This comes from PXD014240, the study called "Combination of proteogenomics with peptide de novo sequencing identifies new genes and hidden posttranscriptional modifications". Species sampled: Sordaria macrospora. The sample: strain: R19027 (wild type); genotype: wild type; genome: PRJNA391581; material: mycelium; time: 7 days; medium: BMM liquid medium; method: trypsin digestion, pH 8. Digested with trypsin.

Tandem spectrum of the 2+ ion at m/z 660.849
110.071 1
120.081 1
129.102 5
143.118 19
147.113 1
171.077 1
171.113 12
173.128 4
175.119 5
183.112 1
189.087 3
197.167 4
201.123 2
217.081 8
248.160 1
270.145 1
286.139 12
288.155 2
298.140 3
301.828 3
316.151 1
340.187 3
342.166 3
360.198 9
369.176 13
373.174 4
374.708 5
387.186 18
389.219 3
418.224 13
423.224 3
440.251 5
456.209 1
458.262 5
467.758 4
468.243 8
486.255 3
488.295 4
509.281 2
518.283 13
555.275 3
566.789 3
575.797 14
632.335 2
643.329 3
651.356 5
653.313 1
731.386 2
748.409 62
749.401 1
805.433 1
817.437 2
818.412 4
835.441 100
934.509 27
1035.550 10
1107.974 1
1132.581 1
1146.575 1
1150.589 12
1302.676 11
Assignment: GLDTVSPYKGQR
Probability: 0.99
Calculated monoisotopic mass: 1319.6834 Da
Bonds covered: 10 of 11
Protein: Protein disulfide-isomerase (SMACR_00384, A0A8S8ZR77)
Protein positions: 102-113
Taxon: Sordaria macrospora
Observed mass: 1319.683 Da
Order not fixed by the main ion series: G10-Q11
Peak labels: 835.441 [y7], 748.409 [y6], 934.509 [y8], 143.118 [a2], 387.186 [b4], 575.797 [y10++], 518.283 [y9++], 418.224 [y7++], 369.176 [b4-H2O], 171.113 [b2], 286.139 [b3], 1150.589 [y10], 1035.550 [y9], 360.198 [y3], 468.243 [b5-H2O], 217.081 [int DT], 175.119 [y1], 458.262 [a5], 374.708 [y6++], 651.356 [y5], 818.412 [y7-NH3], 173.128 [int TV-CO], 467.758 [y8++], 488.295 [y4], 298.140 [int DTV-H2O], 189.087 [int DT-CO], 555.275 [b6-H2O], 486.255 [b5], 566.789 [y10-H2O++], 389.219 [int PYK], 201.123 [int TV], 288.155 [int TVS], 632.335 [y11++], 817.437 [y7-H2O], 731.386 [y6-NH3], 509.281 [y9-H2O++], 183.112 [int TV-H2O], 1132.581 [y10-H2O], 316.151 [int DTV], 1146.575 [b11], 270.145 [int TVS-H2O]